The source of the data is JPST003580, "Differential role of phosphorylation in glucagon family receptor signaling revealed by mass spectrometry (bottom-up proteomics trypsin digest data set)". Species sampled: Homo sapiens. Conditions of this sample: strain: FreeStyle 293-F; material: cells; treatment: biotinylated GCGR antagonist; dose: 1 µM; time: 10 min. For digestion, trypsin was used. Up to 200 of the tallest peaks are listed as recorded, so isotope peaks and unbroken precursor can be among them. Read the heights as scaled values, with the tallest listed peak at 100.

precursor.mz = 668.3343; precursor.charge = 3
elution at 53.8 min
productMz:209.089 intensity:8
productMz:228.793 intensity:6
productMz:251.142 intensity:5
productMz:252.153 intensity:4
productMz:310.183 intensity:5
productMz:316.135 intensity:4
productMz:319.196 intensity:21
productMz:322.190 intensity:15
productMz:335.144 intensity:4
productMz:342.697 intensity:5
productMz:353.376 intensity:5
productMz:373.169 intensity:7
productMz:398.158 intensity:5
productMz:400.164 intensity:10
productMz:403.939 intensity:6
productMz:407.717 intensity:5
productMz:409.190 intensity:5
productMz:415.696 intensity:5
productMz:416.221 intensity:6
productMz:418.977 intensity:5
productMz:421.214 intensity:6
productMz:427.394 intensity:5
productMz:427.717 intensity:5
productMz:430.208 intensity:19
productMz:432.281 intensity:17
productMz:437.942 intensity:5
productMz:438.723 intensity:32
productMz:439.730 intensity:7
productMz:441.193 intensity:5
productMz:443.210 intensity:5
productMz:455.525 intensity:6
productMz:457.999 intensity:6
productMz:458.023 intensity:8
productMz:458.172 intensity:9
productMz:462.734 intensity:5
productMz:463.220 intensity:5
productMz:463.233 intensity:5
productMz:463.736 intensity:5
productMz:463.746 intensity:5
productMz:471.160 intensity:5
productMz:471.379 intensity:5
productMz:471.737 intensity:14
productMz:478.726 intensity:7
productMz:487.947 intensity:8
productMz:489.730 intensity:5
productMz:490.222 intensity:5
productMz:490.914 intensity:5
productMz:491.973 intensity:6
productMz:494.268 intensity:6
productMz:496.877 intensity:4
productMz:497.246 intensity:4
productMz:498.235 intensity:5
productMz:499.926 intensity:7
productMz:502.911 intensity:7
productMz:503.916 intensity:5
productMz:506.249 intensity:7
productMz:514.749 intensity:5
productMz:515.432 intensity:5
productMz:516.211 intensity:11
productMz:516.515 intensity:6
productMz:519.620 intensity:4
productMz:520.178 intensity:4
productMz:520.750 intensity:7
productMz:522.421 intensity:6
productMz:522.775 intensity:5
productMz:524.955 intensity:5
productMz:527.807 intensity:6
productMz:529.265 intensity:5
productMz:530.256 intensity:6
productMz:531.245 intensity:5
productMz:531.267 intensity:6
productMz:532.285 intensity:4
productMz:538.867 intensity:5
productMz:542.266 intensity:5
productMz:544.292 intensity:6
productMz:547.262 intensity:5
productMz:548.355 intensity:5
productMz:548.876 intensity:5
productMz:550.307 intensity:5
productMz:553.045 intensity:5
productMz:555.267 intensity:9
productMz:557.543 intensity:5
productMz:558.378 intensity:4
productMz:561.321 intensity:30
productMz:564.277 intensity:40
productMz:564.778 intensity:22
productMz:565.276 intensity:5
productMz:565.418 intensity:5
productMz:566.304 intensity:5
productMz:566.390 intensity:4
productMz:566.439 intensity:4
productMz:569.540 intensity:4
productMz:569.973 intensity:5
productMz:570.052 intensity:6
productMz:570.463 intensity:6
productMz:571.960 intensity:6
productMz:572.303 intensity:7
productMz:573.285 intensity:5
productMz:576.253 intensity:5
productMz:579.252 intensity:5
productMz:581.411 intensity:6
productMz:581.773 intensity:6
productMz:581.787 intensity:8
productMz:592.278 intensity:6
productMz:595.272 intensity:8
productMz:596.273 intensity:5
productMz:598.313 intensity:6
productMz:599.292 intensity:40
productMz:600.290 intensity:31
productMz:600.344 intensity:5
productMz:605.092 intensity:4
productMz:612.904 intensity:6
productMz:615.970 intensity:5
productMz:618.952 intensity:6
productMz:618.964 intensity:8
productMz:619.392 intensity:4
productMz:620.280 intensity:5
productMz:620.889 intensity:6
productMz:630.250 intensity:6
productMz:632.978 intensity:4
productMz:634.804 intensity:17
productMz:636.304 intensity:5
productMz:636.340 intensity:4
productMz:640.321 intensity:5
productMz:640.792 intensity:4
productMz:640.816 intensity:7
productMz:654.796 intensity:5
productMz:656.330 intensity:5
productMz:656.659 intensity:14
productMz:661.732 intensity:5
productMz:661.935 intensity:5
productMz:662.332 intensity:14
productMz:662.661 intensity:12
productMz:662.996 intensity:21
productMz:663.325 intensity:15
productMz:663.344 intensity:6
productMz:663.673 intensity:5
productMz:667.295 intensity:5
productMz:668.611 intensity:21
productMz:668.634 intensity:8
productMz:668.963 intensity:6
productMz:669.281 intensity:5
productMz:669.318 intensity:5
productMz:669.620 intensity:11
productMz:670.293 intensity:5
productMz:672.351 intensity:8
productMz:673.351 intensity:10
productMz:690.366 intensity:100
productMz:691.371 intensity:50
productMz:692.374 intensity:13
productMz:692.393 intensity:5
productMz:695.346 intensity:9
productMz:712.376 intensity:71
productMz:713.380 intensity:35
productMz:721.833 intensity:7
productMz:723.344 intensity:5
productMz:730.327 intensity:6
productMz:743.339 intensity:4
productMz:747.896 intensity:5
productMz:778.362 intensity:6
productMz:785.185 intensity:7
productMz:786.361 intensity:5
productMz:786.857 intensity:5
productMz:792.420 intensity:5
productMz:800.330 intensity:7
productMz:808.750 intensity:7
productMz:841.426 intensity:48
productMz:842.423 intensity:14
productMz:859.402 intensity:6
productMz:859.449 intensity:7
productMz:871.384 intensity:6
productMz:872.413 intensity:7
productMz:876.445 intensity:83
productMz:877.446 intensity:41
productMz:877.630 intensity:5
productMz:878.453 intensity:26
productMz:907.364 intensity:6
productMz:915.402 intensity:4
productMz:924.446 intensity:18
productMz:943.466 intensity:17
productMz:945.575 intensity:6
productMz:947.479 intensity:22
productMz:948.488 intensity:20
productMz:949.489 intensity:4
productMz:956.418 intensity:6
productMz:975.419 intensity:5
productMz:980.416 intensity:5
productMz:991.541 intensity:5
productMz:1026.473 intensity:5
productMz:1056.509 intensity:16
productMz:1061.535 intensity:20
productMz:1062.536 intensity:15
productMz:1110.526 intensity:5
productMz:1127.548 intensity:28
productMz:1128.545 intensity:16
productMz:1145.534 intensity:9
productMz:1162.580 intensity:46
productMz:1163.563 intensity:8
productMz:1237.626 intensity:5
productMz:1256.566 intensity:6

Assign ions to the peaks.
319.196  y3 +ATK
432.281  y4 +I
561.321  y5 +E
690.366  y6 +E
876.445  y7 +W
438.723  y7++
947.479  y8 +A
1061.535  y9 +N
531.267  y9++
1162.580  y10 +T
581.787  y10++
322.190  b3 +IHA
599.292  b5 +YN
712.376  b6 +L
841.426  b7 +E
421.214  b7++
471.737  b8++ +T
1056.509  b9 +N
1127.548  b10 +A
564.277  b10++
721.833  b12++ +WE
786.361  b13++ +E
544.292  y5-NH3
672.351  y6-H2O
430.208  y7-NH3++
1145.534  y10-NH3
695.346  b6-NH3
924.446  b8-H2O
462.734  b8-H2O++
463.220  b8-NH3++
1110.526  b10-NH3
555.267  b10-H2O++
662.332  precursor-H2O+++
443.210  int(EEIA)
516.211  int(AWEE)
463.233  b8-H2O++ isotope
463.736  b8-H2O++ 2nd isotope
564.778  b10++ isotope
565.276  b10++ 2nd isotope
600.290  b5 isotope
662.661  precursor-H2O+++ isotope
662.996  precursor-H2O+++ 2nd isotope
663.325  precursor-H2O+++ 3rd isotope
691.371  y6 isotope
692.374  y6 2nd isotope
713.380  b6 isotope
786.857  b13++ isotope
842.423  b7 isotope
877.446  y7 isotope
878.453  y7 2nd isotope
948.488  y8 isotope
949.489  y8 2nd isotope
1062.536  y9 isotope
1128.545  b10 isotope

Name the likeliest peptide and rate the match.
IHAYNLETNAWEEIATK
Reliability: 99%